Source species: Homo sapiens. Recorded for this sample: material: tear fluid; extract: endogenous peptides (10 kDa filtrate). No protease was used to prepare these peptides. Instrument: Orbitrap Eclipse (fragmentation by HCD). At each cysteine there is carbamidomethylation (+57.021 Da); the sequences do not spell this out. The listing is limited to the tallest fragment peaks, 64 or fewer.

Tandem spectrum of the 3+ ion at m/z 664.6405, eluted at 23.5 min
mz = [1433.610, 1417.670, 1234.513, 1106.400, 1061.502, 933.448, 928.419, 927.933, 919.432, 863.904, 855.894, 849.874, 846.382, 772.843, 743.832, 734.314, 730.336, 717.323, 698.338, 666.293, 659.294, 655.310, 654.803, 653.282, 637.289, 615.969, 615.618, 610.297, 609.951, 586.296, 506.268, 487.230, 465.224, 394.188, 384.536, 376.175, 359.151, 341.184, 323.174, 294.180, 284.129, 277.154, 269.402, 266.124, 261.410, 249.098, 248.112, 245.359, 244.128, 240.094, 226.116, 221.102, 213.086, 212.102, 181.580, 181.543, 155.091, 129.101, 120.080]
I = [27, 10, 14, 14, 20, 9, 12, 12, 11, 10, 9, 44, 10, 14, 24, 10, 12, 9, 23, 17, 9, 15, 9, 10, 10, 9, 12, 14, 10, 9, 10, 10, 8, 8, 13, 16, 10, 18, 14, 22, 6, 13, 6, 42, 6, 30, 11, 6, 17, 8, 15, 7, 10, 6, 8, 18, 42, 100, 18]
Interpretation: HQQAKFGRNGSDCPDKF
Confidence: 90%
Not ruled out: none found
Modified residues: only the fixed ones | Calculated mass: 1990.9068 Da | Bonds covered: 7 of 16 | From protein: Lactotransferrin (LTF, P02788) | Species: Homo sapiens | Observed mass: 1990.900 Da
Matched peaks: 849.874 b_15++; 266.124 b_2; 249.098 b_2-NH3; 743.832 b_13++; 294.180 y_2; 341.184 internal PDK; 120.080 imm. F; 666.293 y_5; 376.175 b_3-H2O; 655.310 b_12-NH3++; 1234.513 y_11-H2O; 277.154 y_2-NH3; 927.933 y_16++; 248.112 b_2-H2O; 919.432 y_16-NH3++; 506.268 y_4; 863.904 y_15++; 654.803 b_12-H2O++; 465.224 b_4; 394.188 b_3